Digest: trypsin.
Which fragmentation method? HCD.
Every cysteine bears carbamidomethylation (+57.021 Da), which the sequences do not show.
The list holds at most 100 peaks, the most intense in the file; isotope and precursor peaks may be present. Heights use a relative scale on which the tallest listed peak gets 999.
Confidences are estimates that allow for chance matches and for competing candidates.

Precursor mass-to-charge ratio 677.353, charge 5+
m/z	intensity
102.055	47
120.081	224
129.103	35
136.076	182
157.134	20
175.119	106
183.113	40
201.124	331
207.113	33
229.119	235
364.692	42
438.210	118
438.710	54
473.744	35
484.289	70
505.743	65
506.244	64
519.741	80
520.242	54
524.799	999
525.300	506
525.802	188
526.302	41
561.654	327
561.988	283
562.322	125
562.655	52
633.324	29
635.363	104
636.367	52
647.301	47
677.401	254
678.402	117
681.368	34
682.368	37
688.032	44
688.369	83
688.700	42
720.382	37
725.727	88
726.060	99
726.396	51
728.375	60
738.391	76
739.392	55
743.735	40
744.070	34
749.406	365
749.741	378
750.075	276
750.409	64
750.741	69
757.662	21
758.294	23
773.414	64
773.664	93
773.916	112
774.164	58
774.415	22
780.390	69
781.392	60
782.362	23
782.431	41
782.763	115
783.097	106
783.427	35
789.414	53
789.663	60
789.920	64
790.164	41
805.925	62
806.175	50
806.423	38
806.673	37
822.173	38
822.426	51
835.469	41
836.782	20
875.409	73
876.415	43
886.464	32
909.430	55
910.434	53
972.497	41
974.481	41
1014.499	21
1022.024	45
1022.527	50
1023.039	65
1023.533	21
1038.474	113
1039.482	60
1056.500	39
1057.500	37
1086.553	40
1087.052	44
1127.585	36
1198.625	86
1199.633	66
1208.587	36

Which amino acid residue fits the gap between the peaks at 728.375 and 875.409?
A difference of 147.034 is observed; it matches methionine (M) with oxidation, residue mass 147.035.

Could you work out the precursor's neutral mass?
3381.729 Da, where the mass equals 5 times (m/z − 1.00728).

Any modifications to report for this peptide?
Yes; oxidation on M6 and oxidation on M7.

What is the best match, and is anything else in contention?
VEVRPM[Oxidation]M[Oxidation]YVALTYDHRLIDGREAVTFLR, probability 99%

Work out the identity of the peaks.
524.799 y9^2, 525.300 y9^2 M+1, 749.741 y19^3 M+1, 749.406 y19^3, 201.124 a2, 561.654 y14^3, 561.988 y14^3 M+1, 750.075 y19^3 M+2, 229.119 b2, 120.081 imm(F), 525.802 y9^2 M+2, 136.076 imm(Y), 562.322 y14^3 M+2, 438.210 b7^2, 1038.474 b8, 175.119 y1, 726.060 y18^3 M+1, 725.727 y18^3, 688.369 y17^3 M+1, 519.741 b8^2, 875.409 b7, 484.289 b4, 750.409 y19^3 M+3, 1039.482 b8 M+1, 728.375 b6, 520.242 b8^2 M+1, 438.710 b7^2 M+1, 562.655 y14^3 M+3, 726.396 y18^3 M+2, 102.055 imm(E), 688.032 y17^3, 876.415 b7 M+1, 688.700 y17^3 M+2, 364.692 b6^2, 782.431 y20^3, 526.302 y9^2 M+3, 835.469 y7, 974.481 b8-64, 1208.587 b10, 836.782 y21^3

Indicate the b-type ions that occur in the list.
b2, b4, b6, b7, b8 and b10.

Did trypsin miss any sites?
2 found, after R16 and R21.

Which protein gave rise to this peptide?
Dihydrolipoyllysine-residue succinyltransferase component of 2-oxoglutarate dehydrogenase complex, mitochondrial (DLST, P36957, Homo sapiens), residues 410 to 437; it is shared, with other genes numbering 1.